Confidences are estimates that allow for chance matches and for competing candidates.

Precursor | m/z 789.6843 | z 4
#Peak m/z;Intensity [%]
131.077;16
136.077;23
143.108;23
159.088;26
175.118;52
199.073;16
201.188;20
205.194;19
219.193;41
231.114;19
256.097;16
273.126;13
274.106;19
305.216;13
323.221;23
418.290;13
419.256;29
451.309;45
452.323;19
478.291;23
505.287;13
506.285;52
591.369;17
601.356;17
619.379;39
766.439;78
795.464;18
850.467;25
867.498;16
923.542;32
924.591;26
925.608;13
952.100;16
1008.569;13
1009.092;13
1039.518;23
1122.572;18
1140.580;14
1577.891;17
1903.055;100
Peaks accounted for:
y(17) 1903.055
b(4) 766.439
y(1) 175.118
b(2) 506.285
b(3) 619.379
b(1) 419.256
y(8) 924.591
b(5)-NH3 850.467
b(7) 1039.518
a(2) 478.291
y(13)++ 795.464
b(8)-H2O 1122.572
y(5) 601.356
a(3) 591.369
b(5) 867.498
b(8) 1140.580
y(18)++ 1008.569
Hits:
* (itraq8)-NSLFTGDTLGAGQFSFQRPLLVLVDR (90%)
Elemental formula: C136[13C]7H227N38[15N]O41
Theoretical neutral mass: 3154.7082 Da
Intensity explained: 54%
Protein match: Sec1 family domain-containing protein 1 (SCFD1, Q8WVM8)
Position in protein: 238-263
Neutral mass: 3154.708 Da

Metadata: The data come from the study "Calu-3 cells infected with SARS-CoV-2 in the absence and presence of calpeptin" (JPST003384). Taxonomy: Homo sapiens. Sample details: strain: Calu-3; material: cells. Protease: trypsin. Data acquired on TripleTOF 5600.